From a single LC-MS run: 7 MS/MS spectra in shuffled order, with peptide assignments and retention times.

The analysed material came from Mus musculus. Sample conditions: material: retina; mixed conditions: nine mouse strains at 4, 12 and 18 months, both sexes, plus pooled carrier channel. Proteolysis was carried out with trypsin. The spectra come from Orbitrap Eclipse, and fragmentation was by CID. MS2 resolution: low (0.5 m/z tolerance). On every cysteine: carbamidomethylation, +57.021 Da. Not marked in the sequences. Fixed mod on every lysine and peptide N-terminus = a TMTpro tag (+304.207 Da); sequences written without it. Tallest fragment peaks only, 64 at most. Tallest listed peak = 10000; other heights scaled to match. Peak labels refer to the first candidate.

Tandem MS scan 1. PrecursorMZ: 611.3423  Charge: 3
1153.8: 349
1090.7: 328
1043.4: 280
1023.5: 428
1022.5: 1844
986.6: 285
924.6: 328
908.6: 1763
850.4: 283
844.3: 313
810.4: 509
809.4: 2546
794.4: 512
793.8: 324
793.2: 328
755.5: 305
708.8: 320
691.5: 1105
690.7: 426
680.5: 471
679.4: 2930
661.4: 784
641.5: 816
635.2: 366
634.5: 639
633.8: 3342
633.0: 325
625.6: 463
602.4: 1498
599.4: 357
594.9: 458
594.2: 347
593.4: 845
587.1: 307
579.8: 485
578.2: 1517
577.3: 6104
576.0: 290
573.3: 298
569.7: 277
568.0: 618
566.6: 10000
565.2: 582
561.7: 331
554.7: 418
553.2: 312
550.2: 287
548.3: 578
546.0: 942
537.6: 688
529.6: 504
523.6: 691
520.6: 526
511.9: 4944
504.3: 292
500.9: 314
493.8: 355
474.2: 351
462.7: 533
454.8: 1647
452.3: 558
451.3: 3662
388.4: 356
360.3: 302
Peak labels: 451.3 -> y1 | 679.4 -> y3 | 924.6 -> y5 | 809.4 -> b4 | 908.6 -> b5 | 454.8 -> b5^2 | 1022.5 -> b6 | 511.9 -> b6^2 | 577.3 -> b7^2 | 691.5 -> b9^2 | 661.4 -> y3-18 | 633.8 -> b8^2 or y8^2 | 680.5 -> y3 isotope
Peptide: FDEIVNMLDK [99%]
Elution time: 127.0 minutes

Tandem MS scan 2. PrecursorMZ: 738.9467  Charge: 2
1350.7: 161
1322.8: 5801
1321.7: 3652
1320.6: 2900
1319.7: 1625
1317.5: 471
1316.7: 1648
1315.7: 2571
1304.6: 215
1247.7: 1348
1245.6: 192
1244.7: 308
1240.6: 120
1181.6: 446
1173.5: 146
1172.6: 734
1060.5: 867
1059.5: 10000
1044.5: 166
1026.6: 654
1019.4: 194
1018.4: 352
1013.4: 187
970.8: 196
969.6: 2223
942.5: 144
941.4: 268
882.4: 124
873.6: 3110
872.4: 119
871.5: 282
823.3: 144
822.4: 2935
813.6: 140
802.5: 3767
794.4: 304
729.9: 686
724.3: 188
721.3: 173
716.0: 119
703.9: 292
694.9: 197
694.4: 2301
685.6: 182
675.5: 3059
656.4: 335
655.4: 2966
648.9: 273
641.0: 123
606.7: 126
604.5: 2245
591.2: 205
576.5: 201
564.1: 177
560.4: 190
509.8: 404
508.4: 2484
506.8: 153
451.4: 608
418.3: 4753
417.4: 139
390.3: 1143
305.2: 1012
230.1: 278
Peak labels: 451.4 -> y1 | 508.4 -> y2 | 655.4 -> y3 | 802.5 -> y4 | 873.6 -> y5 | 1059.5 -> y6 | 418.3 -> b1 | 604.5 -> b2 | 675.5 -> b3 | 822.4 -> b4 | 969.6 -> b5 | 1026.6 -> b6 | 390.3 -> a1 | 576.5 -> a2 | 729.9 -> parent-18^2 | 656.4 -> y3 isotope | 823.3 -> b4 isotope | 970.8 -> b5 isotope | 1060.5 -> y6 isotope
Peptide: IWAFFGK [99%]
Elution time: 125.4 minutes

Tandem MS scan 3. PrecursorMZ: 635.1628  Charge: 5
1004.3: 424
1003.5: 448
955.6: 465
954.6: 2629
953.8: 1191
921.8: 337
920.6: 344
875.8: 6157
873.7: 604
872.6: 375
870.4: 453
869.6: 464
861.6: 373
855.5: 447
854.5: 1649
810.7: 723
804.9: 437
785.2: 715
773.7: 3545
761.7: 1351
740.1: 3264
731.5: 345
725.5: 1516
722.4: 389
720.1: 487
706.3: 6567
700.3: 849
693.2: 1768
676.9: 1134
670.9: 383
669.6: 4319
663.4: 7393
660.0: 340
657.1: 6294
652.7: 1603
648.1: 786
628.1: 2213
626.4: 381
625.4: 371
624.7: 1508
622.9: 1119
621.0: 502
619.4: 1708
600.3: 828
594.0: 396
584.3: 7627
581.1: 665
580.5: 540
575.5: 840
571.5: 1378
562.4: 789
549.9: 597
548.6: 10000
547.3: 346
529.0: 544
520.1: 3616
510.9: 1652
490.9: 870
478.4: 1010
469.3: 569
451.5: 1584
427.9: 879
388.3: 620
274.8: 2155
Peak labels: 451.5 -> y1 | 548.6 -> y2 | 274.8 -> y2^2 | 490.9 -> y3^2 | 584.3 -> y5^2 | 663.4 -> y13^3 | 706.3 -> y14^3 | 740.1 -> y15^3 | 773.7 -> y16^3 | 562.4 -> b3 | 725.5 -> b4 | 854.5 -> b5 | 427.9 -> b5^2 | 478.4 -> b6^2 | 861.6 -> b13^2 | 875.8 -> b19^3 | 855.5 -> b5 isotope
Peptide: GLSYETTESPRPVGQVADKPK [99%]
Elution time: 61.0 minutes

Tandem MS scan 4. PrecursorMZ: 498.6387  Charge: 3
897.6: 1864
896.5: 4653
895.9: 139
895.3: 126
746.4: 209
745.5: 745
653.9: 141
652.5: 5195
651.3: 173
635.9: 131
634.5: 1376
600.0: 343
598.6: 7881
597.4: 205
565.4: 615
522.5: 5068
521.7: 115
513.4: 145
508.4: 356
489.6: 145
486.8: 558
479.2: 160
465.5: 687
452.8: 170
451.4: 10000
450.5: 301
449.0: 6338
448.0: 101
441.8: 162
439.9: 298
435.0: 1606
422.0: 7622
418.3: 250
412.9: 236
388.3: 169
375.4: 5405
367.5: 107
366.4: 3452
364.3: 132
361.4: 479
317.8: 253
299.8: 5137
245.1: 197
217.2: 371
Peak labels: 451.4 -> y1 | 598.6 -> y2 | 299.8 -> y2^2 | 745.5 -> y3 | 422.0 -> y4^2 | 465.5 -> y5^2 | 418.3 -> b1 | 565.4 -> b2 | 652.5 -> b3 | 375.4 -> b4^2 | 896.5 -> b5 | 449.0 -> b5^2 | 522.5 -> b6^2 | 634.5 -> b3-18 | 366.4 -> b4-18^2 | 439.9 -> b5-18^2 | 746.4 -> y3 isotope | 897.6 -> b5 isotope
Peptide: LFSPFFK [99%]
Elution time: 119.7 minutes

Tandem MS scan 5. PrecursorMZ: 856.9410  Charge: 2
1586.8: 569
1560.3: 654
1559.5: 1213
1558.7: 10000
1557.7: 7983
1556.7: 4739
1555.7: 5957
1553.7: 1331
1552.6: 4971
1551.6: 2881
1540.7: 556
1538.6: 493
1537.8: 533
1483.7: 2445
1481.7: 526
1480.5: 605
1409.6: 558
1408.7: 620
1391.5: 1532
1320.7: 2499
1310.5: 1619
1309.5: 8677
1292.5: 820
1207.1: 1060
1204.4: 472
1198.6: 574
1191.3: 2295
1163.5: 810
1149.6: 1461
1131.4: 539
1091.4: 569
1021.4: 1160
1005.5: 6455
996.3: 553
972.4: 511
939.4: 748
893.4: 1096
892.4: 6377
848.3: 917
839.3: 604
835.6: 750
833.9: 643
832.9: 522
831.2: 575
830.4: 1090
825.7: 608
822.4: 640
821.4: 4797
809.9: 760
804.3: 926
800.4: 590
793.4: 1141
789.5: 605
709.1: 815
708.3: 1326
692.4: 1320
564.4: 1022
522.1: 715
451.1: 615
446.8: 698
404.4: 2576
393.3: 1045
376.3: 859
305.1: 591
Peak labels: 393.3 -> y3 | 522.1 -> y4 | 708.3 -> y5 | 892.4 -> y7 | 446.8 -> y7^2 | 1021.4 -> y8 | 1149.6 -> y9 | 1309.5 -> y10 | 404.4 -> b1 | 564.4 -> b2 | 692.4 -> b3 | 1005.5 -> b6 | 1320.7 -> b8 | 1391.5 -> b9 | 305.1 -> y2-17 | 1131.4 -> y9-18 | 376.3 -> a1 | 793.4 -> a4 | 1163.5 -> a7 | 804.3 -> b4-17 or y6-17 | 821.4 -> y6 or b4 | 1292.5 -> y10-17 or a8 | 893.4 -> y7 isotope | 1310.5 -> y10 isotope
Peptide: VCQEAIWEAFR [99%]
Elution time: 103.6 minutes

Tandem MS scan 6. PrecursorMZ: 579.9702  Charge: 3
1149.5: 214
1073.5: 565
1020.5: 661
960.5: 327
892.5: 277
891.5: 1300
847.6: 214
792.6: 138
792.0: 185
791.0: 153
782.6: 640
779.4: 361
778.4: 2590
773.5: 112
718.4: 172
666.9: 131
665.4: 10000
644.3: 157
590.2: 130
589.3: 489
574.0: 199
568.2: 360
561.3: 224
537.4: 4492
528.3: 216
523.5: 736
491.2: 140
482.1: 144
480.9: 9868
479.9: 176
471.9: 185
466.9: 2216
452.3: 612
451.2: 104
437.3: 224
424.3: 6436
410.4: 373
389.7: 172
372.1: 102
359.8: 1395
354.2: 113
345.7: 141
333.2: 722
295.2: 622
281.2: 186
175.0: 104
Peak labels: 568.2 -> y4 | 665.4 -> y5 | 333.2 -> y5^2 | 778.4 -> y6 | 891.5 -> y7 | 1020.5 -> y8 | 1149.5 -> y9 | 452.3 -> b1 | 589.3 -> b2 | 295.2 -> b2^2 | 718.4 -> b3 | 359.8 -> b3^2 | 847.6 -> b4 | 960.5 -> b5 | 480.9 -> b5^2 | 1073.5 -> b6 | 537.4 -> b6^2 | 782.6 -> b10^2 | 528.3 -> b6-18^2 | 424.3 -> a1 | 561.3 -> a2 | 590.2 -> b2 isotope | 779.4 -> y6 isotope | 892.5 -> y7 isotope
Peptide: FHEEILPMFDR [99%]
Elution time: 94.2 minutes

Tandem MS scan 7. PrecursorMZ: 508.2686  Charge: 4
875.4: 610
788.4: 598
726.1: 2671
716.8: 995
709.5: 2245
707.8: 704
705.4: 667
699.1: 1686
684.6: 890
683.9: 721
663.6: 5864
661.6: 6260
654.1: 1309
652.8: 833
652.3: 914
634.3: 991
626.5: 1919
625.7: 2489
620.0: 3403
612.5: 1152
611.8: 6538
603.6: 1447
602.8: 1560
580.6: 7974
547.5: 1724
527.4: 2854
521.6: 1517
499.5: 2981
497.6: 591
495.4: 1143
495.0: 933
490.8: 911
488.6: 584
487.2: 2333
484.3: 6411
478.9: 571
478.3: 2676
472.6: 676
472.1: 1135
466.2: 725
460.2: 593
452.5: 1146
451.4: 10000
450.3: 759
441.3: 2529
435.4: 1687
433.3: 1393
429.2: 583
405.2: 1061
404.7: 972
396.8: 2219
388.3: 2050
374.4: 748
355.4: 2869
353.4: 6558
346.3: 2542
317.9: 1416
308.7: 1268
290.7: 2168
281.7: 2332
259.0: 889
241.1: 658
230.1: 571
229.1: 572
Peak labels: 451.4 -> y1 | 580.6 -> y2 | 709.5 -> y3 | 355.4 -> y3^2 | 620.0 -> y8^2 | 663.6 -> y9^2 | 699.1 -> y10^2 | 634.3 -> b3 | 705.4 -> b4 | 353.4 -> b4^2 | 547.5 -> b8^2 | 611.8 -> b9^2 | 661.6 -> b10^2 | 726.1 -> b11^2 | 433.3 -> b1 or y1-18 | 452.5 -> y1 isotope
Peptide: QSNASSDVEVEEK [99%]
Elution time: 48.5 minutes